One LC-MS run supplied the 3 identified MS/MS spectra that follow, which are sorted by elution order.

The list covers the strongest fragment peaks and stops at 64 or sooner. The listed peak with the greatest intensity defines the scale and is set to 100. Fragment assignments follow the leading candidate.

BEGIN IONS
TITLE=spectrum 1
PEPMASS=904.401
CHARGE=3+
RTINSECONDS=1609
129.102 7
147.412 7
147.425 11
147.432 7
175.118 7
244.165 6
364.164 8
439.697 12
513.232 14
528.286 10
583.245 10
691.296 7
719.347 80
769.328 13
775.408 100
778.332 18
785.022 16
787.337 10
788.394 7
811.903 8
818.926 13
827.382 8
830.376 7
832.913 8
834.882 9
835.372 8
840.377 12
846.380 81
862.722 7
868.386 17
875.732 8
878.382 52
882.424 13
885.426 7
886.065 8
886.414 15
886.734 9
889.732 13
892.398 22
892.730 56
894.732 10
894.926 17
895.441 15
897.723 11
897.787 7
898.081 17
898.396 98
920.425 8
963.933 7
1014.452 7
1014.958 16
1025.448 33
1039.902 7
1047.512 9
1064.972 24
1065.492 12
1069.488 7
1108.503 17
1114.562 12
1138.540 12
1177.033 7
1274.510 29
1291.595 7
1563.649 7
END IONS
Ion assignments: 364.164 [y3 +C(cam)GK], 878.382 [y7], 439.697 [y7++], 1025.448 [y8 +F], 513.232 [y8++], 1138.540 [y9 +I], 719.347 [y12++ +PTT], 827.382 [y14++ +TD], 920.425 [y16++ +GE], 963.933 [y17++ +S], 1014.452 [y18++ +T], 1064.972 [y19++ +T], 1108.503 [y20++ +S], 1177.033 [y21++ +H], 846.380 [y23+++ +PS], 583.245 [b6], 1274.510 [b13], 787.337 [b16++ +PTT], 129.102 [y1-H2O], 778.332 [b16-H2O++], 834.882 [b17-H2O++], 898.396 [precursor-H2O+++], 1014.958 [y18++ iso1]
Possible identities:
1. SSPSHSTTSGETDPTTIFPC(cam)KEC(cam)GK: 0.99
Modifications: carbamidomethylation on C20 and carbamidomethylation on C23 | Share of listed intensity explained: 50% | Backbone bonds with an ion: 13 of 24 | Stretches of unproven order: P3-S4, G10-E11, T12-D13, P14-T16, P19-E22, C23-K25

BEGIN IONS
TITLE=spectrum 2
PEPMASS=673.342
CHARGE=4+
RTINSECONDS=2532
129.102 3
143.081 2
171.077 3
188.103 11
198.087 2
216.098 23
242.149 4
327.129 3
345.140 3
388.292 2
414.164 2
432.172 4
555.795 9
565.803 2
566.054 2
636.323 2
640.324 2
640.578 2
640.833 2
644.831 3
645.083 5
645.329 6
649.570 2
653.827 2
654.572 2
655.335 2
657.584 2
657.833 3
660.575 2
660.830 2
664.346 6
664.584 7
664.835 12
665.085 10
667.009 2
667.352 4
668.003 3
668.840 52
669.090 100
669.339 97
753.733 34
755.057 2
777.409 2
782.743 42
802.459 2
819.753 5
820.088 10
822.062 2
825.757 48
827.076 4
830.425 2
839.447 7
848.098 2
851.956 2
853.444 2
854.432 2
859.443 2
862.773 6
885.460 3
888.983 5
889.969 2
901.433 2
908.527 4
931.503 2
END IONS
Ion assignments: 388.292 [y3 +KIK], 802.459 [y7], 931.503 [y8 +E], 885.460 [y16++], 636.323 [y17+++ +H], 753.733 [y21+++], 782.743 [y22+++ +S], 825.757 [y23+++ +E], 859.443 [y24+++ +T], 644.831 [y24++++], 216.098 [b2 +NT], 345.140 [b3 +E], 432.172 [b4 +S], 129.102 [y1-H2O], 198.087 [b2-H2O], 327.129 [b3-H2O], 414.164 [b4-H2O], 188.103 [a2], 668.840 [precursor-H2O++++], 669.090 [precursor-NH3++++], 143.081 [int(AA)], 645.083 [y24++++ iso1], 645.329 [y24++++ iso2], 669.339 [precursor-NH3++++ iso1]
Possible identities:
1. NTESPAAIHPC(cam)GNPTVIEDALDKIK: 0.90
Modifications: carbamidomethylation on C11 | Share of listed intensity explained: 76% | Backbone bonds with an ion: 9 of 24 | Stretches of unproven order: P5-I8, P10-I17, D19-D22, K23-K25

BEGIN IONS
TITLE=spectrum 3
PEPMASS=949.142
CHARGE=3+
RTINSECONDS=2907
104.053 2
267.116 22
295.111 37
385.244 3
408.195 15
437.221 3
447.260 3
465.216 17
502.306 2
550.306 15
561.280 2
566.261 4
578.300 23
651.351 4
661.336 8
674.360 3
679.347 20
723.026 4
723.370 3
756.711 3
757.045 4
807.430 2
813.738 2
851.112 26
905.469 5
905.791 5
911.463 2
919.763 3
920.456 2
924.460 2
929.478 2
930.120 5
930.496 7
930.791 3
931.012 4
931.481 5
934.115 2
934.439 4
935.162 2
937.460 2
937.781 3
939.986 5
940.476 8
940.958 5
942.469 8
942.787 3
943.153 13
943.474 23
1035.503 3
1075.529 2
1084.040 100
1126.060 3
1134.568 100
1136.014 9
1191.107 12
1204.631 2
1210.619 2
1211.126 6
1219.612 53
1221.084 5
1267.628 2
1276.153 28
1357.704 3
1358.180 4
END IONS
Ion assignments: 942.469 [y16++], 1035.503 [y18++ +SV], 1084.040 [y19++ +P], 1134.568 [y20++ +T], 1191.107 [y21++ +I], 1219.612 [y22++ +G], 1276.153 [y23++ +L], 851.112 [y23+++], 1357.704 [y24++ +Y], 295.111 [b2 +MY], 408.195 [b3 +L], 465.216 [b4 +G], 578.300 [b5 +I], 679.347 [b6 +T], 934.439 [b17++], 1075.529 [y19-NH3++], 1126.060 [y20-NH3++], 1210.619 [y22-H2O++], 1267.628 [y23-NH3++], 661.336 [b6-H2O], 267.116 [a2], 437.221 [a4], 550.306 [a5], 651.351 [a6], 943.474 [precursor-NH3+++], 385.244 [int(LGIT)], 447.260 [int(YLGI)], 104.053 [immonium M], 1211.126 [y22-H2O++ iso1]
Possible identities:
1. MYLGITPSVTC(cam)NNSSKNEFSLILEK: 0.90
Modifications: carbamidomethylation on C11 | Share of listed intensity explained: 80% | Backbone bonds with an ion: 9 of 24 | Stretches of unproven order: S8-V9, T10-N17, E18-K25

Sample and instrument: Recorded for this sample: run type: standard. Precursors were fragmented using HCD. The peptides are synthetic standards.